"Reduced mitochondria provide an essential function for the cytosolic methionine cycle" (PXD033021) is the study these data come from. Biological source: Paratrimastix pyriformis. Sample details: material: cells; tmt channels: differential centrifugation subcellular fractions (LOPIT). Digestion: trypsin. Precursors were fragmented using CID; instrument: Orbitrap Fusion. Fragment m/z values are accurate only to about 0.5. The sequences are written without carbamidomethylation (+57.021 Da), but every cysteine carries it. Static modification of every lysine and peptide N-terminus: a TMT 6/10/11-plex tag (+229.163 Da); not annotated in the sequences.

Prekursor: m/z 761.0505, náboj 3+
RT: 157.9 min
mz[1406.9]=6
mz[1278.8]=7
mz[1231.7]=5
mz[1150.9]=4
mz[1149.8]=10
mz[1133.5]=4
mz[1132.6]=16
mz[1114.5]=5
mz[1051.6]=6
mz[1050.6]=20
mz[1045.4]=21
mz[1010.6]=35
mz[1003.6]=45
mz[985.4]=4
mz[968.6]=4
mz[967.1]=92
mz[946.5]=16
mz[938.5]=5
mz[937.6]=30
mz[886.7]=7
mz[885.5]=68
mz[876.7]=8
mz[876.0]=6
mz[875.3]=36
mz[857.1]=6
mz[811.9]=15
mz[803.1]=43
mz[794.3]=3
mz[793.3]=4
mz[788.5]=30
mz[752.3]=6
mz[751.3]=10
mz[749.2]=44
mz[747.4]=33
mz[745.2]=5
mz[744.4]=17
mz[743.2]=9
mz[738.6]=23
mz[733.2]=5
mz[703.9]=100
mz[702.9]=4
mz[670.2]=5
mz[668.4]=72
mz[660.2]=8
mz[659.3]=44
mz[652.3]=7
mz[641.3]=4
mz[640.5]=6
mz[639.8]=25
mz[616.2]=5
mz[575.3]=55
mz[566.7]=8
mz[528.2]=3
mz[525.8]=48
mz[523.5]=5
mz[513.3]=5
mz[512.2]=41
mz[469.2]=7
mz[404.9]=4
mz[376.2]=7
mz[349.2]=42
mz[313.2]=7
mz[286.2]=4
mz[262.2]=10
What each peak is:
y2 +SR	262.2
y3 +S	349.2
y4 +Y	512.2
y5 +F	659.3
y6 +E	788.5
y7 +S	875.3
y8 +A	946.5
y9 +G	1003.6
y10 +E	1132.6
y10²⁺	566.7
y11 +V	1231.7
b3 +FFQ	652.3
b4 +V	751.3
b6 +GE	937.6
b7 +I	1050.6
b7²⁺	525.8
b8 +V	1149.8
b9 +E	1278.8
b9²⁺	639.8
b10²⁺ +G	668.4
b11 +A	1406.9
b11²⁺	703.9
b12²⁺ +S	747.4
b13²⁺ +E	811.9
b14²⁺ +F	885.5
b15²⁺ +Y	967.1
b16²⁺ +S	1010.6
y9-H2O	985.4
y10-H2O	1114.5
b12-H2O²⁺	738.6
b13-H2O²⁺	803.1
b14-H2O²⁺	876.7
b17-H2O²⁺	1045.4
y4+i	513.3
y5+i	660.2
b4+i	752.3
b6+i	938.5
b7+i	1051.6
y10+i	1133.5
b8+i	1150.9
Peptide matches:
* FFQVGEIVEGASEFYSSR (very high, 99%)
Molecular formula: C102[13C]4H154N23[15N]O32 | Theoretical neutral mass: 2280.1266 Da | Mass error: +1.4 ppm | Matched intensity: 82% | From protein: Fcf2 pre-rRNA processing protein (PAPYR_7227, A0ABQ8UIQ9) | Position in protein: 40-57 | Organism: Paratrimastix pyriformis | Observed mass: 2280.130 Da | Stretches of unproven order: F1-Q3, G5-E6, S17-R18